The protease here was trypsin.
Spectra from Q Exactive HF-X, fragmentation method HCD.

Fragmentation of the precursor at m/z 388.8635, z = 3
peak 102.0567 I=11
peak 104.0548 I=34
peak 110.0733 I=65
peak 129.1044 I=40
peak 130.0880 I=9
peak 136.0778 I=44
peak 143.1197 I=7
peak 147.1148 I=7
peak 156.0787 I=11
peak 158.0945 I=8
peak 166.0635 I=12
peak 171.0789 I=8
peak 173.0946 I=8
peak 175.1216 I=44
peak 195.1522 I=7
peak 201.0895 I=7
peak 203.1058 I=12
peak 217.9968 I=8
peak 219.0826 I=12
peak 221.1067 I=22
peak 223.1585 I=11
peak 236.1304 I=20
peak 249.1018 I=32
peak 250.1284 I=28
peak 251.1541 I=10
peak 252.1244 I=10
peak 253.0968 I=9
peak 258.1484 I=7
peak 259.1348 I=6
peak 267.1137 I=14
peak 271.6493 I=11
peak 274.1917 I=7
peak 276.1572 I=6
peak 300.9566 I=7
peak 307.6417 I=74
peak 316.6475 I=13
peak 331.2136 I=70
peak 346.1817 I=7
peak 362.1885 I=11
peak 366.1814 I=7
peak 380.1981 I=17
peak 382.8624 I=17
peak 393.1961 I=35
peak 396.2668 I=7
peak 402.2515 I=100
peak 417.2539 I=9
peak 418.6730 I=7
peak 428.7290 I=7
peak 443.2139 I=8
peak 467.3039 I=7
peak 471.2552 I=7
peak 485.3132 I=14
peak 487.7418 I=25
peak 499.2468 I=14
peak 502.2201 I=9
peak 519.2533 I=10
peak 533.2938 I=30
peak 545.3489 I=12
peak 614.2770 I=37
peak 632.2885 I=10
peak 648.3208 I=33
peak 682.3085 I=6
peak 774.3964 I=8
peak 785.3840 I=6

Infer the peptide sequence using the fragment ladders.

For the precursor at m/z 388.8635 in charge state 3+, the neutral mass is 1163.569 Da.

Take water plus a proton (19.018) as the start and read the y series from the C-terminus:
y1 175.1216: +156.1038 = R
y2 274.1917: +99.0701 = V
y3 331.2136: +57.0219 = G
y4 402.2515: +71.0379 = A
y5 533.2938: +131.0423 = M
y6 648.3208: +115.0270 = D
y7 785.3840: +137.0632 = H
Going from the last y ion to the whole peptide (MH+): 379.19 = a stretch of undetermined residues

b series, read from the N-terminus, starting from a proton (1.007):
b2 267.1137: +266.1064 = perhaps E + H (order unknown)
b3 380.1981: +113.0844 = L/I
b5 632.2885: +252.0904 = perhaps D + H (order unknown)

Together the steps give <266.1064>LHDMAGVR, with each open stretch written as its mass. Read L as L or I.

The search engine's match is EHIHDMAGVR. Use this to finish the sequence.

EH accounts for the 266.1064 gap (calc. 266.102).
Whole peptide: calculated 1163.551 Da, measured 1163.569.

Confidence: 0.99
Peak identities: 102.0567 (a1) | 104.0548 (Imm-M) | 110.0733 (Imm-H) | 158.0945 (y1-17) | 175.1216 (y1) | 223.1585 (internal-HI-28) | 249.1018 (b2-18) | 250.1284 (b4-18^2) | 251.1541 (internal-HI) | 253.0968 (internal-HD) | 259.1348 (b4^2) | 267.1137 (b2) | 274.1917 (y2) | 307.6417 (b5-18^2) | 316.6475 (b5^2) | 331.2136 (y3) | 362.1885 (b3-18) | 366.1814 (internal-IHD) | 380.1981 (b3) | 382.8624 (prec-18^3) | 393.1961 (y7^2) | 402.2515 (y4) | 499.2468 (b4-18) | 533.2938 (y5) | 614.2770 (b5-18) | 632.2885 (b5) | 648.3208 (y6) | 785.3840 (y7)